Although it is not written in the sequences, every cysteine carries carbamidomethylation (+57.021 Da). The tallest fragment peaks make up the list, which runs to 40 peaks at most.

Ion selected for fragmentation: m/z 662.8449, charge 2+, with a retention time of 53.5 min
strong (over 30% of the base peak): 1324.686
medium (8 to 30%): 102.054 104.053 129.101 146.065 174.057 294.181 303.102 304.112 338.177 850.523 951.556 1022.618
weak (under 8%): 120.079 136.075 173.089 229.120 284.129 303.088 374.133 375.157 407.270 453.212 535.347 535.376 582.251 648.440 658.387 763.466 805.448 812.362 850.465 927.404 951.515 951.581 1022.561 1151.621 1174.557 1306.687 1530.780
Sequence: [+42.0106]-MEATSDIKLFK
Confidence in the match: confident, 99%
Modifications: acetylation on the N-terminus
Elemental formula: C59H97N13O19S
Precursor error: +0.6 ppm
Backbone bonds with an ion: 8 of 10
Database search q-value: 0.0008
Precursor neutral mass: 1323.675 Da
Order taken from the database: T4-S5, F10-K11
Explained peaks: {"129.101": "y1-H2O+", "303.102": "b2+", "951.556": "y8+", "174.057": "b1+", "294.181": "y2+", "104.053": "M immonium", "146.065": "a1+", "102.054": "E immonium", "304.112": "int(TSD)", "407.270": "y3+", "648.440": "y5+", "1151.621": "y10+", "763.466": "y6+", "535.347": "y4+", "120.079": "F immonium", "374.133": "b3+"}

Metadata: Enzyme used for proteolysis: trypsin.